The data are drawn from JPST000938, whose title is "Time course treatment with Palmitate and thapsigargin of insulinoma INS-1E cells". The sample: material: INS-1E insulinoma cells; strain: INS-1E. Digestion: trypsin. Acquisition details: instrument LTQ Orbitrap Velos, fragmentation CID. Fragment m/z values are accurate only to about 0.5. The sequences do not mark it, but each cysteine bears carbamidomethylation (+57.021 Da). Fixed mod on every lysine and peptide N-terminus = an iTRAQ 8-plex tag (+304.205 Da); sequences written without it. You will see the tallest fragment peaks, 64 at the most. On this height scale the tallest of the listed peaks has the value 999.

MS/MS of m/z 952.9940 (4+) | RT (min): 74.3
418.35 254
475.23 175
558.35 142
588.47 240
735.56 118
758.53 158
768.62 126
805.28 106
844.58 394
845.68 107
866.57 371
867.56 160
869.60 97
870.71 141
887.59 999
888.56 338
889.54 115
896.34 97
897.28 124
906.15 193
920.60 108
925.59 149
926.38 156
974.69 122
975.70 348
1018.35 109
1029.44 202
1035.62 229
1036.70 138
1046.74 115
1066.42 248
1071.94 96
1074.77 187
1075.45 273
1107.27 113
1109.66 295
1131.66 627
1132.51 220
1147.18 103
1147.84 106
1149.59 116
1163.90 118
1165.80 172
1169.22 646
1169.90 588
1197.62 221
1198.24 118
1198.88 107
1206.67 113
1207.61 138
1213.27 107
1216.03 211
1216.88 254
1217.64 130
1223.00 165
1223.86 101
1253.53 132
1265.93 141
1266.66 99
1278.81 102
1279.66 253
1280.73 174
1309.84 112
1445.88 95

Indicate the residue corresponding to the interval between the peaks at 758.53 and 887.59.
With a residue mass of 129.04, glutamate (E) matches the gap of 129.06.

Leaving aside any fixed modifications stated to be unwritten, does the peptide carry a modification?
No, there is none to report.

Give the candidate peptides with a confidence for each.
IGIFGQDEDVTSKAFTGREFDELSPSAQR
Estimated probability: 0.99

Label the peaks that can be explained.
m/z 418.35: b(1)
m/z 558.35: y(5)
m/z 588.47: b(3)
m/z 735.56: b(4)
m/z 758.53: y(7)
m/z 844.58: b(18)+++ or y(20)+++
m/z 870.71: y(15)++
m/z 887.59: y(8)
m/z 888.56: y(8) isotope
m/z 906.15: y(16)++
m/z 920.60: b(6)
m/z 1035.62: b(7) or b(14)++
m/z 1131.66: y(28)+++
m/z 1149.59: y(10)
m/z 1165.80: y(18)++
m/z 1169.90: b(27)+++
m/z 1265.93: y(20)++
m/z 1279.66: b(9)
m/z 1280.73: b(9) isotope

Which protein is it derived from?
Sarcoplasmic/endoplasmic reticulum calcium ATPase 2 (Atp2a2, P11507, Rattus norvegicus), residues 638 to 666; number of other genes with the same peptide: 2.

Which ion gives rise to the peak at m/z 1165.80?
m/z 1165.80: y(18)++, the last 18 residues (SKAFTGREFDELSPSAQR), charge 2+.

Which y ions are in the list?
y5, y7, y8, y10, y15, y16, y18, y20 and y28.

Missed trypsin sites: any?
2 missed, following K13 and R18.